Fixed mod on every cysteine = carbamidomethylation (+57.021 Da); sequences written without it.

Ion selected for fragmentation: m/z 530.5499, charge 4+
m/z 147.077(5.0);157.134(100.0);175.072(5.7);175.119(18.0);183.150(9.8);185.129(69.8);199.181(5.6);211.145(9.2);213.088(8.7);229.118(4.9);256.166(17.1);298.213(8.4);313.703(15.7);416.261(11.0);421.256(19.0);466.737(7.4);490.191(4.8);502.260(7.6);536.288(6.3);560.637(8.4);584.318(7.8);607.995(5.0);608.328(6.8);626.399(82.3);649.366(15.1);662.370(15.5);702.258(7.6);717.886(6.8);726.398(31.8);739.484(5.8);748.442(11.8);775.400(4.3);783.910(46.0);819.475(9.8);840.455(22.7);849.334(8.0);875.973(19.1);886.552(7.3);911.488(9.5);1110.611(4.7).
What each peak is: 175.119 is y1 +R | 421.256 is y3 +VF | 536.288 is y4 +D | 649.366 is y5 +L | 748.442 is y6 +V | 819.475 is y7 +A | 1110.611 is y10 +PGH | 662.370 is y12 2+ +GR | 726.398 is y13 2+ +Q | 783.910 is y14 2+ +D | 840.455 is y15 2+ +L | 560.637 is y15 3+ | 875.973 is y16 2+ +A | 584.318 is y16 3+ | 911.488 is y17 2+ +A | 607.995 is y17 3+ | 185.129 is b2 +AL | 298.213 is b3 +L | 717.886 is y13-NH3 2+ | 775.400 is y14-NH3 2+ | 157.134 is a2 | 229.118 is internal LD | 256.166 is internal LAA | 608.328 is y17 3+ iso1
First choice: ALLAALDQGRPGHAVLDVFR
Probability correct: 0.99
Lower-ranked matches: none close
Modified residues: none
Formula: C95H155N29O26
Precursor error: +0.3 ppm
Matched intensity: 70%
Backbone bonds with an ion: 14 of 19
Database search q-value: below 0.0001
Protein: D-isomer specific 2-hydroxyacid dehydrogenase, NAD-binding protein (Pden_4037, A1B9A9)
Protein positions: 229-248
Order not fixed by the main ion series: A1-L2, G9-R10, P11-H13, V18-F19

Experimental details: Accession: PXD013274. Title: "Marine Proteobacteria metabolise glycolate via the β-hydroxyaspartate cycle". Organism of origin: Paracoccus denitrificans PD1222. The sample: strain: PD1222; material: cells; time: mid-exponential phase; extract: SDS lysate, tryptic peptides (SP3). The digest was prepared with trypsin. Instrument | Q Exactive.